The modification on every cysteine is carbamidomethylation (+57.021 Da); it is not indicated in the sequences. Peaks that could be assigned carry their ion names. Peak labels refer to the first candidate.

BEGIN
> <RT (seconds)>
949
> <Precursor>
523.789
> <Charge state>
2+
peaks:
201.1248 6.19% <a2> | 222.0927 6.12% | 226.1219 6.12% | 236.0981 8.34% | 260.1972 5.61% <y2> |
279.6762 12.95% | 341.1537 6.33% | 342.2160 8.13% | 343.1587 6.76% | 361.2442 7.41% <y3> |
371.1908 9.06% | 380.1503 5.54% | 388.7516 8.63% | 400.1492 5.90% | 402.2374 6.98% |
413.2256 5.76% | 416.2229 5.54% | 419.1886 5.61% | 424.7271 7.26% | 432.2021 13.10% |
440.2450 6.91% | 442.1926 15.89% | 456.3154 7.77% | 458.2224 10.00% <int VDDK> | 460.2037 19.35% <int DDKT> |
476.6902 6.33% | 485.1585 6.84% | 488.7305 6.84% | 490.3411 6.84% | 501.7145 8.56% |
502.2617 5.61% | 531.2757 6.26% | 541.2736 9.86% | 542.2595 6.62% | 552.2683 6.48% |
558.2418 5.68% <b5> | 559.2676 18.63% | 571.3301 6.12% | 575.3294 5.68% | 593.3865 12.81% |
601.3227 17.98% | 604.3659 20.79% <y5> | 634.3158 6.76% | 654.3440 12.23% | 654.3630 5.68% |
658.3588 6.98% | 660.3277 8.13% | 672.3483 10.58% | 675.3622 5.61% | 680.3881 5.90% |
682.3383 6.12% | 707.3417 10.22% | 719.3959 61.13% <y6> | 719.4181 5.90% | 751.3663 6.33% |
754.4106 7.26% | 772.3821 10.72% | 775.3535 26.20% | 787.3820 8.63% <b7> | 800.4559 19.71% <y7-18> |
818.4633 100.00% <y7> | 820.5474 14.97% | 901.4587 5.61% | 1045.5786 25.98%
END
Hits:
#1 EVVDDKTLK	99%
Elemental formula: C45H79N11O17
Monoisotopic mass: 1045.5655 Da
Explained intensity: 36%
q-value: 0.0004
From protein: Pyruvate kinase 1 (CDC19, P00549)
Taxon: Saccharomyces cerevisiae
Measured neutral mass: 1045.563 Da
Cleavage: one end was not made by the enzyme
Order taken from the database: E1-V2, L8-K9

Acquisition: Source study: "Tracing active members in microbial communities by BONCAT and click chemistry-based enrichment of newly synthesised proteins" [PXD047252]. Species in the dataset: Saccharomyces cerevisiae and Escherichia coli str. K-12 substr. W3110. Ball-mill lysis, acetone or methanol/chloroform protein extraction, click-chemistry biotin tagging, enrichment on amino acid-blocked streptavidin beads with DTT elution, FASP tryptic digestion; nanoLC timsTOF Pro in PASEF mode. Sample conditions: extract: newly synthesised protein eluate (amino acid-blocked streptavidin beads). The peptides come from proteins digested with trypsin. The instrument in this experiment was Bruker Daltonics timsTOF series.